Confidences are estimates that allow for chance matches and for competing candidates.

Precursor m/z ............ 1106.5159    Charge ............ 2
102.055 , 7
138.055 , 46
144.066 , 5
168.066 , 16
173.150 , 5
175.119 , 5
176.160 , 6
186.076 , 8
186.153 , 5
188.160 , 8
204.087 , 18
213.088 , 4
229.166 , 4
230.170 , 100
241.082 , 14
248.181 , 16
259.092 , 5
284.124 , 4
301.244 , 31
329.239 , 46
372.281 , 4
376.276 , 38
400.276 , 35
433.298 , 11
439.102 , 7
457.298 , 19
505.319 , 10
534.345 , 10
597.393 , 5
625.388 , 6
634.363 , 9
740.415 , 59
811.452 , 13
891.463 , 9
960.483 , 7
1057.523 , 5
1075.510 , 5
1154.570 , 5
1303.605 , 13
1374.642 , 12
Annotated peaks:
102.055 → immonium E
230.170 → intact tag
241.082 → int(EE-H2O)
259.092 → int(EE)
284.124 → int(PAD)
301.244 → a1
329.239 → b1
372.281 → a2
376.276 → y1
400.276 → b2
457.298 → b3
505.319 → y2
597.393 → a5
625.388 → b5
634.363 → y3
740.415 → b6
811.452 → b7
891.463 → y6
960.483 → y7-H3PO4
1057.523 → precursor-H3PO4++
1075.510 → y8-H3PO4
1154.570 → b10
1374.642 → y11-H3PO4
Peptide matches:
- (+229.16)-VAGPADAPMDS(+79.97)GAEEEK(+229.16) [99%]
Chemical formula: C84[13C]8H149N20[15N]2O36PS | Precursor mass error: +0.0 ppm | Bonds covered: 11 of 16 | Stretches of unproven order: P4-A5, P8-D10, G12-E14

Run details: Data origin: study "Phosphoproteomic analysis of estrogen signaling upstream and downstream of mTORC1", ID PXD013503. Organism: Homo sapiens. Cells digested with trypsin, TMT-labelled, phosphopeptide-enriched and fractionated; LC-MS/MS on a Q Exactive. Experimental condition: strain: MCF-7; material: cells; mixed conditions: estrogen; estrogen plus rapamycin. Instrument = Q Exactive.